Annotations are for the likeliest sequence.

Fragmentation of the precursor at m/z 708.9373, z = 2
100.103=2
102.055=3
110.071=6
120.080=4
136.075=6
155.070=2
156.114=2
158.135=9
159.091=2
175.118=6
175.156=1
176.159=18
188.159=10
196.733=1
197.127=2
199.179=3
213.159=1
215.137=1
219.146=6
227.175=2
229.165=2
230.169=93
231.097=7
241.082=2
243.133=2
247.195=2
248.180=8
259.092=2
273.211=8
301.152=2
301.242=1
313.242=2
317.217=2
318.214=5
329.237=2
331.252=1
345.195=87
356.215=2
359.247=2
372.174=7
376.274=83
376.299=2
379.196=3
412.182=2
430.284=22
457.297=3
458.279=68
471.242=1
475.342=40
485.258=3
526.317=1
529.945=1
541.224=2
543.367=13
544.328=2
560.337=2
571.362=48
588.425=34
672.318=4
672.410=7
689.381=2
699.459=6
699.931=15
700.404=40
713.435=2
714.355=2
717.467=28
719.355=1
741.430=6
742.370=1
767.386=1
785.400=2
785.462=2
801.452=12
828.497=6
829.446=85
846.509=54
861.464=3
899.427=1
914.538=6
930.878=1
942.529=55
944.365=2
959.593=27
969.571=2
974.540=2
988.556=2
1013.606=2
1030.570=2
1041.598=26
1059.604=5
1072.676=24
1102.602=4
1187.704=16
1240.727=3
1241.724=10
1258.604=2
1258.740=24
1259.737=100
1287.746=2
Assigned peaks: [(102.055, "E immonium"), (199.179, "int. LI-CO"), (213.159, "int. IV"), (215.137, "int. IE-CO"), (227.175, "int. LI"), (230.169, "cleaved tag"), (231.097, "int. EE-CO"), (241.082, "int. EE-H2O"), (243.133, "int. IE"), (259.092, "int. EE"), (345.195, "b1"), (356.215, "int. LIE"), (359.247, "y1-NH3"), (372.174, "int. IEE"), (376.274, "y1"), (430.284, "a2"), (458.279, "b2"), (471.242, "int. EEIV"), (475.342, "y2"), (485.258, "int. LIEE"), (543.367, "a3"), (571.362, "b3"), (588.425, "y3"), (672.410, "a4"), (699.459, "y4-H2O"), (699.931, "precursor-H2O++"), (700.404, "b4"), (717.467, "y4"), (801.452, "a5"), (828.497, "y5-H2O"), (829.446, "b5"), (846.509, "y5"), (914.538, "a6"), (942.529, "b6"), (959.593, "y6"), (1013.606, "a7"), (1041.598, "b7"), (1072.676, "y7")]
Match: [+229.1629]-DLIEEIVK[+229.1629] - near certain
Modified residues: a TMT 6/10/11-plex tag on the N-terminus and a TMT 6/10/11-plex tag on K8 | Explained intensity: 74% | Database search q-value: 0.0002 | Protein: Mab21-like 2 (NEMVEDRAFT_v1g242056, A7S0T1) | Measured neutral mass: 1415.860 Da

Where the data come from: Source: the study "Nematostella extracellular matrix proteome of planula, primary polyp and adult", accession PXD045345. Derived from Nematostella vectensis. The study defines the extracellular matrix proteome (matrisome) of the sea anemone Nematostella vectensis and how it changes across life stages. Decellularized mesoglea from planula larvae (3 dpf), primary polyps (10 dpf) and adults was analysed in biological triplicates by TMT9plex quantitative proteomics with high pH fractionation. The sample: material: decellularized mesoglea (extracellular matrix). The digesting enzyme was trypsin. For these measurements the instrument was Q Exactive.